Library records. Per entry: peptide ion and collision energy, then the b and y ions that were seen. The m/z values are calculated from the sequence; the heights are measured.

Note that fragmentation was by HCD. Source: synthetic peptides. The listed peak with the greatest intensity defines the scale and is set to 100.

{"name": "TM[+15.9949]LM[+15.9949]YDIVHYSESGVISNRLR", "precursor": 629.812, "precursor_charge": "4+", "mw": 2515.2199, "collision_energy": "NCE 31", "peakList": {"756.720": [100, "y19+++"], "690.865": [76, "y12++"], "759.395": [72, "y13++"], "719.025": [64, "y18+++"], "249.090": [58, "b2"], "609.333": [54, "y11++"], "670.013": [50, "y17+++"], "506.599": [48, "y13+++"], "1004.516": [37, "y17++"], "808.929": [34, "y14++"], "922.984": [19, "y16++"], "577.316": [18, "y15+++"], "615.659": [17, "y16+++"], "501.296": [16, "y9++"], "362.174": [15, "b3"], "175.119": [14, "y1"], "865.471": [11, "y15++"], "539.622": [11, "y14+++"], "805.731": [6, "y20+++"], "568.759": [6, "b9++"], "565.817": [6, "y10++"], "509.210": [6, "b4"], "999.453": [5, "b8"]}}

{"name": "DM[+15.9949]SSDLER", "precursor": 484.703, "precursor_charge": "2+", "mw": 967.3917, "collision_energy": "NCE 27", "peakList": {"706.337": [100, "y6"], "619.305": [25, "y5"], "263.070": [25, "b2"], "532.273": [10, "y4"], "417.246": [10, "y3"], "175.119": [6, "y1"], "304.162": [5, "y2"], "350.102": [5, "b3"], "427.190": [4, "y7++"], "552.161": [1, "b5"]}}

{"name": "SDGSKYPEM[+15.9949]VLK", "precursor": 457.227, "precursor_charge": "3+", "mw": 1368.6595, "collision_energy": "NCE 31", "peakList": {"732.396": [100, "y6"], "203.066": [48, "b2"], "895.459": [39, "y7"], "584.308": [31, "y10++"], "147.113": [25, "y1"], "260.197": [19, "y2"], "641.821": [18, "y11++"], "506.301": [15, "y4"], "366.702": [13, "y6++"], "635.343": [10, "y5"], "512.281": [9, "y8++"], "638.278": [7, "b6"], "359.265": [5, "y3"], "260.088": [5, "b3"], "555.797": [5, "y9++"], "448.233": [4, "y7++"], "475.215": [4, "b5"]}}

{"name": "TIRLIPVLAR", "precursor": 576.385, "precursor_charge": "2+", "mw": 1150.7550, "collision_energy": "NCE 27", "peakList": {"175.119": [100, "y1"], "555.361": [79, "y5"], "977.651": [54, "b9"], "781.529": [51, "y7"], "371.240": [33, "b3"], "906.614": [33, "b8"], "793.529": [29, "b7"], "597.408": [24, "b5"], "215.139": [18, "b2"], "668.445": [16, "y6"], "453.810": [16, "b8++"], "469.319": [14, "y8++"], "525.861": [10, "y9++"], "397.268": [8, "b7++"], "484.324": [8, "b4"], "347.734": [8, "b6++"], "359.240": [6, "y3"], "489.329": [5, "b9++"]}}

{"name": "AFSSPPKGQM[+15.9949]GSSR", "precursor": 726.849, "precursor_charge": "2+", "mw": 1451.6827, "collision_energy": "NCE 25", "peakList": {"530.764": [100, "y10++"], "1060.520": [30, "y10"], "574.280": [25, "y11++"], "617.796": [22, "y12++"], "963.468": [15, "y9"], "738.320": [12, "y7"], "219.113": [11, "b2"], "691.330": [6, "y13++"], "1234.584": [6, "y12"], "306.145": [5, "b3"], "1147.552": [4, "y11"], "482.237": [3, "y9++"], "393.177": [3, "b4"], "715.377": [2, "b7"], "900.457": [2, "b9"], "490.230": [2, "b5"], "553.240": [2, "y5"]}}

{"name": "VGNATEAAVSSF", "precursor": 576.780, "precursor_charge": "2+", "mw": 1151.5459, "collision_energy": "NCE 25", "peakList": {"166.086": [100, "y1"], "253.118": [77, "y2"], "714.342": [53, "b8"], "340.150": [46, "y3"], "813.410": [41, "b9"], "882.420": [19, "y9"], "643.305": [12, "b7"], "342.177": [8, "b4"], "439.219": [8, "y4"], "900.442": [8, "b10"], "510.256": [7, "y5"], "271.140": [6, "b3"], "581.293": [6, "y6"], "572.267": [5, "b6"], "443.225": [5, "b5"], "157.097": [4, "b2"]}}

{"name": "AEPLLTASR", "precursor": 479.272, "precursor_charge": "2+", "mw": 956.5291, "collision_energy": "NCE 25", "peakList": {"379.232": [100, "y7++"], "757.457": [13, "y7"], "547.320": [10, "y5"], "201.087": [10, "b2"], "434.236": [7, "y4"], "660.404": [2, "y6"], "333.188": [2, "y3"], "298.140": [1, "b3"], "411.224": [1, "b4"], "524.308": [1, "b5"], "262.151": [1, "y2"], "175.119": [1, "y1"], "443.753": [1, "y8++"], "330.706": [1, "y6++"], "625.356": [1, "b6"], "274.164": [1, "y5++"], "696.393": [1, "b7"], "886.499": [1, "y8"]}}